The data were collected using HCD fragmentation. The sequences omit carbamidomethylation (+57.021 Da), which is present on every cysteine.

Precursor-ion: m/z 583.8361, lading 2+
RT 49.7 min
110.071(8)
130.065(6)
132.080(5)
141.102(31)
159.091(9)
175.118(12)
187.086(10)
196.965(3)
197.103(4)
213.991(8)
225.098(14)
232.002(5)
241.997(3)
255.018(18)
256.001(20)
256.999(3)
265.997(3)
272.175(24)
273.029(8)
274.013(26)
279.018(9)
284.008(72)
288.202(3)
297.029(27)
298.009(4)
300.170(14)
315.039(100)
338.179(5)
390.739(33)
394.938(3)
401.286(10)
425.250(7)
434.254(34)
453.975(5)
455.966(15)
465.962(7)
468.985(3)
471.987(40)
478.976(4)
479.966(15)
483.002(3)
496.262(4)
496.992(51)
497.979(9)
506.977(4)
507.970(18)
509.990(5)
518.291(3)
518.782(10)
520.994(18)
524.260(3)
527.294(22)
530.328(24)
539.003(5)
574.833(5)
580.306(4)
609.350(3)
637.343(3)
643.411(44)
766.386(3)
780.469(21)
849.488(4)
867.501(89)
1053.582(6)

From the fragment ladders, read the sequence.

The neutral mass calculated from the precursor m/z 583.8361 and charge 2+ is 1165.658 Da.

Series: y; read from: C-terminus; start: water plus a proton (19.018):
y1 175.118: +156.100 = R
y2 288.202: +113.084 = L/I
y3 401.286: +113.084 = L/I
y4 530.328: +129.042 = E
y5 643.411: +113.083 = L/I
y6 780.469: +137.058 = H
y7 867.501: +87.032 = S
y8 1053.582: +186.081 = W
Step from the last y ion to MH+: 113.08 = L/I

b series, N-terminal end first, starting from the mass of a proton (1.007):
b2 300.170: +299.163 = perhaps L/I + W (order unknown)
b4 524.260: +224.090 = perhaps H + S (order unknown)
b5 637.343: +113.083 = L/I
b6 766.386: +129.043 = E
What is left from the last b ion to MH+ less water: 382.27 = an unread stretch

Peptide match LWSHLELLR; calc. mass 1165.661 Da. The masses do not tell L from I, so that choice is not read from the ladders.

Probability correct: 99%
Marked peaks:
175.12	y1
288.20	y2
401.29	y3
530.33	y4
643.41	y5
780.47	y6
390.74	y6^2
867.50	y7
434.25	y7^2
1053.58	y8
527.29	y8^2
300.17	b2
524.26	b4
637.34	b5
766.39	b6
849.49	y7-H2O
425.25	y7-H2O^2
518.29	y8-H2O^2
518.78	y8-NH3^2
272.18	a2
496.26	a4
609.35	a5
574.83	p-H2O^2
338.18	internal SHL
110.07	H immonium
159.09	W immonium